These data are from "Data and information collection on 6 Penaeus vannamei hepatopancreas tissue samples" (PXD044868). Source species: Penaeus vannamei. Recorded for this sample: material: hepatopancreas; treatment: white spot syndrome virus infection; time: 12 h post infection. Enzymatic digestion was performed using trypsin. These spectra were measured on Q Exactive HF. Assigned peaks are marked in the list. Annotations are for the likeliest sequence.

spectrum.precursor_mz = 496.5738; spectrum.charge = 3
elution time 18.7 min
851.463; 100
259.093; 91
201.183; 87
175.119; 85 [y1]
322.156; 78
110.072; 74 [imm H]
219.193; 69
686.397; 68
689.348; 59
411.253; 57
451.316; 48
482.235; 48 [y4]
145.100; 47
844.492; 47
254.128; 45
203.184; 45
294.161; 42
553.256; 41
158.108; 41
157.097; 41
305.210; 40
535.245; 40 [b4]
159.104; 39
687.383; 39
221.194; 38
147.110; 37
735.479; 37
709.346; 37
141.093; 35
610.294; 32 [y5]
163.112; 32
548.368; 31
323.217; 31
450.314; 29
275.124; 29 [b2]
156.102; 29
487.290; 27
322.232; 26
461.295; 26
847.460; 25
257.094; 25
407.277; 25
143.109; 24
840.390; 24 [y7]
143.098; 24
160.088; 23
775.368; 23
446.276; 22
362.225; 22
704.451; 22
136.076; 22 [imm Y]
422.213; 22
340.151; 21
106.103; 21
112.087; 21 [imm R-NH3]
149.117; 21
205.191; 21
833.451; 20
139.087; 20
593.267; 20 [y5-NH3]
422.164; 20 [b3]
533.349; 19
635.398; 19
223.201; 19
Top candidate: HHM[+15.9949]ILTEQGYSR (0.98)
Elemental formula: C63H98N20O20S
Error: +0.6 ppm
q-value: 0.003
Source protein: Transmembrane protein (C7M84_021596, A0A423U8F2)
Location: 213-224
Precursor neutral mass: 1486.700 Da
Residues the ladder does not order: T6-E7, G9-S11